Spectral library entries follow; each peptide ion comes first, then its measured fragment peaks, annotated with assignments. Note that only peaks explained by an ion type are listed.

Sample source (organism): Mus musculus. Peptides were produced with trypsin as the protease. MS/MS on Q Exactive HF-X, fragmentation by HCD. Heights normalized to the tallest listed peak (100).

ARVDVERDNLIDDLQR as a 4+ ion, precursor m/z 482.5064
175.119, 15% "y1+"
286.151, 7% "y2-NH3+"
303.178, 13% "y2+"
416.262, 25% "y3+"
442.241, 6% "b4+"
471.244, 11% "b8++"
528.266, 100% "b9++"
531.290, 24% "y4+"
584.808, 96% "b10++"
641.353, 6% "b11++"
646.316, 83% "y5+"
698.863, 6% "b12++"
756.379, 10% "b13++"
Certainty: firm